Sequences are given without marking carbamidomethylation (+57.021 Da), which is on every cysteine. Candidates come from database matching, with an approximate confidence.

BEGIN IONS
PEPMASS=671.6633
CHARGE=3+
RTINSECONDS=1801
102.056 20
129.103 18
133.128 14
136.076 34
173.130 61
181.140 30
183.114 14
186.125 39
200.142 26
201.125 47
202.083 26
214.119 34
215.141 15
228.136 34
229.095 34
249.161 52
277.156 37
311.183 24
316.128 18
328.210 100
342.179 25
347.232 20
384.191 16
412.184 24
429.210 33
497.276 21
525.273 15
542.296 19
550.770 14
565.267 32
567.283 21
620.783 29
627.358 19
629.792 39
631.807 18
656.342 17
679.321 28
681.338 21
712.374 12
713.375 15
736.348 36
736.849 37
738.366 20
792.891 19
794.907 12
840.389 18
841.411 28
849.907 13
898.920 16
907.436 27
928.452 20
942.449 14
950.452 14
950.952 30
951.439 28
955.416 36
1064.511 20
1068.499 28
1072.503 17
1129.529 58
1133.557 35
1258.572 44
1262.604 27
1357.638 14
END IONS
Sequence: LSNNLNVEGGSSENNHSIK
How sure: 99%
Modified residues: none
Formula: C81H133N27O33
Calculated monoisotopic mass: 2011.9559 Da
Error: +6.0 ppm
Species: Homo sapiens
Residues whose order the peaks leave open: G10-S11, N14-H16, S17-K19
Peaks accounted for:
  347.232 y3+
  712.374 y6+
  841.411 y7+
  928.452 y8+
  1072.503 y10+
  1129.529 y11+
  565.267 y11++
  1258.572 y12+
  629.792 y12++
  1357.638 y13+
  679.321 y13++
  736.348 y14++
  792.891 y15++
  849.907 y16++
  950.452 y18++
  201.125 b2+
  429.210 b4+
  542.296 b5+
  656.342 b6+
  129.103 y1-H2O+
  620.783 y12-H2O++
  183.114 b2-H2O+
  412.184 b4-NH3+
  525.273 b5-NH3+
  1068.499 b11-NH3+
  173.130 a2+
  186.125 int NV-CO
  200.142 int NL-CO
  202.083 int SN
  214.119 int NV
  228.136 int NL
  229.095 int NN
  316.128 int SNN
  342.179 int NNL
  102.056 immonium E
  736.849 y14++ isotope
  950.952 y18++ isotope

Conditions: The sample is from Homo sapiens. Sample conditions: extract: whole proteome; method: triplex SILAC (light/medium/heavy), basic reversed-phase fractionation, Q Exactive; silac mix: light DMSO, medium lenalidomide 1 uM, heavy lenalidomide 10 uM; fraction: 17. Cleaved with trypsin. Fragmentation type: HCD.